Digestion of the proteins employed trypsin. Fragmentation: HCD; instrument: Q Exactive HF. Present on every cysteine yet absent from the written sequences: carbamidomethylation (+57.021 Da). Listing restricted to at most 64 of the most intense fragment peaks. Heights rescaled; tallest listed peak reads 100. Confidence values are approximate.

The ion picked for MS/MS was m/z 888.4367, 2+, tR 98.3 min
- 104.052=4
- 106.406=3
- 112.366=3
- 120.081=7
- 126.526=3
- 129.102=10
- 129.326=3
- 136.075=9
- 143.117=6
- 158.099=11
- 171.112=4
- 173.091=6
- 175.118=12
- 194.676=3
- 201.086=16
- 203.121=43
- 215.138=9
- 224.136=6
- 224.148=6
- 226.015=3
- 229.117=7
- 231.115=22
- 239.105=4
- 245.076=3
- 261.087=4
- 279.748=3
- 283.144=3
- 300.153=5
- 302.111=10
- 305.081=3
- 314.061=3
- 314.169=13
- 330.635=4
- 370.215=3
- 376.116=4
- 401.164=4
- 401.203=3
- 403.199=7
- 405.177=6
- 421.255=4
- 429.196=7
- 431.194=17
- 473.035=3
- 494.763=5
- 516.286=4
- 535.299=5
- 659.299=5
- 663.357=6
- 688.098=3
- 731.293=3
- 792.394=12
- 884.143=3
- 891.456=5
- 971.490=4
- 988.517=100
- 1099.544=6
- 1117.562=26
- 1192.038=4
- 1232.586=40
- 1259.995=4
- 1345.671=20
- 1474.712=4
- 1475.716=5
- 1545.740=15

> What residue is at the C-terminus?
Arginine, R.

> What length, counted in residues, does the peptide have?
The peptide has 15 residues.

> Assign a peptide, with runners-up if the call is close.
MVAELDEPVEQNFVR
Certainty: 99%

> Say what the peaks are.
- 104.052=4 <M immonium>
- 106.406=3 <?>
- 112.366=3 <?>
- 120.081=7 <F immonium>
- 126.526=3 <?>
- 129.102=10 <?>
- 129.326=3 <?>
- 136.075=9 <?>
- 143.117=6 <int. VA-CO>
- 158.099=11 <?>
- 171.112=4 <int. VA>
- 173.091=6 <int. AE-CO>
- 175.118=12 <y(1)+>
- 194.676=3 <?>
- 201.086=16 <int. AE>
- 203.121=43 <a(2)+>
- 215.138=9 <?>
- 224.136=6 <?>
- 224.148=6 <?>
- 226.015=3 <?>
- 229.117=7 <int. LD>
- 231.115=22 <b(2)+>
- 239.105=4 <?>
- 245.076=3 <int. DE>
- 261.087=4 <?>
- 279.748=3 <?>
- 283.144=3 <?>
- 300.153=5 <int. VAE>
- 302.111=10 <?>
- 305.081=3 <?>
- 314.061=3 <?>
- 314.169=13 <int. AEL>
- 330.635=4 <?>
- 370.215=3 <?>
- 376.116=4 <?>
- 401.164=4 <?>
- 401.203=3 <?>
- 403.199=7 <a(4)+>
- 405.177=6 <?>
- 421.255=4 <y(3)+>
- 429.196=7 <int. AELD>
- 431.194=17 <b(4)+>
- 473.035=3 <?>
- 494.763=5 <y(8)++>
- 516.286=4 <?>
- 535.299=5 <y(4)+>
- 659.299=5 <b(6)+>
- 663.357=6 <y(5)+>
- 688.098=3 <?>
- 731.293=3 <?>
- 792.394=12 <y(6)+>
- 884.143=3 <?>
- 891.456=5 <y(7)+>
- 971.490=4 <y(8)-NH3+>
- 988.517=100 <y(8)+>
- 1099.544=6 <y(9)-H2O+>
- 1117.562=26 <y(9)+>
- 1192.038=4 <?>
- 1232.586=40 <y(10)+>
- 1259.995=4 <?>
- 1345.671=20 <y(11)+>
- 1474.712=4 <y(12)+>
- 1475.716=5 <y(12)+ iso1>
- 1545.740=15 <y(13)+>